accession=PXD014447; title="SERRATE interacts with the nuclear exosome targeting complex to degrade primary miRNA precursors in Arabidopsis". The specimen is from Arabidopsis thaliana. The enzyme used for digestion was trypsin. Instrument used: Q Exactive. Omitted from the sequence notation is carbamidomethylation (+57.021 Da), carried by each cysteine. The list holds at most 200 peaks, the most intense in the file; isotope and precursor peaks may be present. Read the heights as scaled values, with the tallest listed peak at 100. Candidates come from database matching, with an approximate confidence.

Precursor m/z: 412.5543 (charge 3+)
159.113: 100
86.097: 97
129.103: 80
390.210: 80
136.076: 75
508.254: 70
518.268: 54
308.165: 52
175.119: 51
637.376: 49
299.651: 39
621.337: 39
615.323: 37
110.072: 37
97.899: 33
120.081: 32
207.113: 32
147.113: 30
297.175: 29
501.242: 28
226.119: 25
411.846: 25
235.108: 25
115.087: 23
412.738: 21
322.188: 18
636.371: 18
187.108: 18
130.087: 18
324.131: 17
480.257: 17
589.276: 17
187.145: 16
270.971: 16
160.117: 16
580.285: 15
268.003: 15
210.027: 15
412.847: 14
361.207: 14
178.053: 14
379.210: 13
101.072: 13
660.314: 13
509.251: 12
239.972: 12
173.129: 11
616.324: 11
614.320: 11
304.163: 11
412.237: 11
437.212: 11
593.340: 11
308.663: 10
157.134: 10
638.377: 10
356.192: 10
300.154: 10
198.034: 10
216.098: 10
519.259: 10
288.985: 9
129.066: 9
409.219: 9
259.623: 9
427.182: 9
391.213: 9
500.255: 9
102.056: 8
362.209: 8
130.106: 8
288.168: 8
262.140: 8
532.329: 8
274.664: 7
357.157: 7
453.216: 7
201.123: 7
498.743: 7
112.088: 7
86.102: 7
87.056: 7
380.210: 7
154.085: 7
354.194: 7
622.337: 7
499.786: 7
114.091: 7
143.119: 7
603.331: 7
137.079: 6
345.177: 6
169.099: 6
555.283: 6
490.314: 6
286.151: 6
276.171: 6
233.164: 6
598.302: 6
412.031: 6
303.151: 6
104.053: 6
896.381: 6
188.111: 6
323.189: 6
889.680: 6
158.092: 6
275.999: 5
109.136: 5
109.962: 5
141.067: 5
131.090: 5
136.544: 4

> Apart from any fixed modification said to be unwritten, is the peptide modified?
Nope.

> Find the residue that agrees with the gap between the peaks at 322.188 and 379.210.
Gap: 57.022 | Match: glycine (G) | Residue mass: 57.021

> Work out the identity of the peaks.
175.119 [y1 +R]; 390.210 [y3 +SQ]; 518.268 [y4 +Q]; 615.323 [y5 +P]; 308.165 [y5^2]; 322.188 [b3 +ALH]; 379.210 [b4 +G]; 508.254 [b5 +E]; 621.337 [b6 +I]; 158.092 [y1-NH3]; 286.151 [y2-NH3]; 500.255 [y4-H2O]; 501.242 [y4-NH3]; 598.302 [y5-NH3]; 299.651 [y5-NH3^2]; 356.192 [y6-NH3^2]; 603.331 [b6-H2O]; 157.134 [a2]; 480.257 [a5]; 593.340 [a6]; 300.154 [int. GEI]; 324.131 [int. HGE]; 437.212 [int. LHGE]; 86.097 [imm. L/I]; 101.072 [imm. Q]; 102.056 [imm. E]; 110.072 [imm. H]; 112.088 [imm. R-NH3]; 323.189 [b3+i]; 380.210 [b4+i]; 391.213 [y3+i]; 616.324 [y5+i]; 622.337 [b6+i]

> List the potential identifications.
ALHGEIPQSQR (confident, 99%)